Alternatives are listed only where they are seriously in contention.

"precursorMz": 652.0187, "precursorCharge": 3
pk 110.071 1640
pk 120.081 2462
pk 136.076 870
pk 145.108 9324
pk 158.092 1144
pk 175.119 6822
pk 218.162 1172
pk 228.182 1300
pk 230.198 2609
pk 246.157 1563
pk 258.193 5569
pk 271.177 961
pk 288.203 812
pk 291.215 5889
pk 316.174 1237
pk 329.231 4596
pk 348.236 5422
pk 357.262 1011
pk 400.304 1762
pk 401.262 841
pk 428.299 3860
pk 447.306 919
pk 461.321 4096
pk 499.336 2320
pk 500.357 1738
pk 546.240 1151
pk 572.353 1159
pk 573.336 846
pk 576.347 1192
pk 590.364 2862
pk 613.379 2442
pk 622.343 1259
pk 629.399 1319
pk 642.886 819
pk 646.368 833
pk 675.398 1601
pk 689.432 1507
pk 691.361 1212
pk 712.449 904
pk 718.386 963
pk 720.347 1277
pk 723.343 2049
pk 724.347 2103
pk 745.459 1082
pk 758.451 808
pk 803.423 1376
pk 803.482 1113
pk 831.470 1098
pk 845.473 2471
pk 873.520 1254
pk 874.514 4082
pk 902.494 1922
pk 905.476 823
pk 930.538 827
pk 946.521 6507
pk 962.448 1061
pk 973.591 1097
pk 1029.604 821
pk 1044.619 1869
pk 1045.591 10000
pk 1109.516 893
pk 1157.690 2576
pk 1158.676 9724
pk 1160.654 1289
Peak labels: 175.119 (y1+ +R); 720.347 (y7+); 962.448 (y9+ +NQ); 1109.516 (y10+ +F); 691.361 (y11++ +K(itraq4)); 246.157 (b1+ +(itraq4)-T); 573.336 (b4+ +LVD); 646.368 (b9++); 158.092 (y1-NH3+); 218.162 (a1+); 120.081 (imm. F); 145.108 (tag ion)
Peptide call: (itraq4)-TLVDK(itraq4)FNQGMANTAR
ID confidence: 0.90
Modified residues: an iTRAQ 4-plex tag on the N-terminus and an iTRAQ 4-plex tag on K5
Molecular formula: C78[13C]6H140N24[15N]2O25S
Theoretical neutral mass: 1953.0346 Da
Order taken from the database: L2-D4, N7-Q8, M10-A14

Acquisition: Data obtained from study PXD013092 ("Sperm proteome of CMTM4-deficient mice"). Origin (species): Mus musculus. Experimental condition: material: sperm; itraq mix: Cmtm4 knockout and wild type. The protease used was trypsin. The peptides were measured on Q Exactive.